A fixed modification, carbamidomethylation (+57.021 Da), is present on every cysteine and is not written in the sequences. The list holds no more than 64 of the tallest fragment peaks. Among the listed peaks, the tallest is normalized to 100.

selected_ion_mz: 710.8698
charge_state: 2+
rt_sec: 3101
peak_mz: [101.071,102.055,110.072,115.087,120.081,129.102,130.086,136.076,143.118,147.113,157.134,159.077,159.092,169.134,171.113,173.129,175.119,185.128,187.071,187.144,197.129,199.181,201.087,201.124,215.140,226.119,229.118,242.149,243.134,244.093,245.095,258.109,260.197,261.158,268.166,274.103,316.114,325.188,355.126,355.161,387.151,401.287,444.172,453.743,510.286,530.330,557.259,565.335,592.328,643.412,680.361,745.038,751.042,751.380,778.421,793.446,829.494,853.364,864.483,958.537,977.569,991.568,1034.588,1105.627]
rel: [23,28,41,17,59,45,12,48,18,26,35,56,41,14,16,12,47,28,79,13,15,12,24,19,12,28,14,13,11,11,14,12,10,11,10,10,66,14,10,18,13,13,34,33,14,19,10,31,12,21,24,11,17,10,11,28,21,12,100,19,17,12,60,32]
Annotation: 147.113 = y1 | 260.197 = y2 | 565.335 = y5 | 680.361 = y6 | 793.446 = y7 | 864.483 = y8 | 977.569 = y9 | 1034.588 = y10 | 1105.627 = y11 | 187.071 = b2 | 316.114 = b3 | 387.151 = b4 | 444.172 = b5 | 557.259 = b6 | 129.102 = y1-H2O | 130.086 = y1-NH3 | 159.077 = a2 | 143.118 = GI-CO internal | 157.134 = IA-CO internal | 171.113 = GI internal | 185.128 = IA internal | 201.087 = AE internal | 201.124 = LD-CO internal | 229.118 = LD internal | 242.149 = AGI internal | 258.109 = EAG internal | 261.158 = FI internal | 274.103 = DGT internal | 102.055 = immonium E | 120.081 = immonium F
Ranking:
1. DAEAGIALDGTFIK (confidence 0.99)
PTMs: none
Formula: C63H101N15O22
Mass error: +0.3 ppm
Matched intensity: 59%
Cleavages seen: 10 of 13
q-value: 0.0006
Protein: Glyceraldehyde-3-phosphate dehydrogenase (gapA, Q0K700)
Residues: 295-308
Precursor neutral mass: 1419.725 Da
Specificity: one end was not made by the enzyme

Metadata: The sample was sourced from Cupriavidus necator H16. Conditions of this sample: strain: H16 (DSM 428); genome: GCA_000009285.2; material: whole cells; setting: chemostat steady state; medium: minimal medium, ammonium limitation (fructose carbon source); dilution rate: 0.20 per hour. Peptides were generated by digestion with trypsin. These are HCD spectra acquired on Q Exactive HF.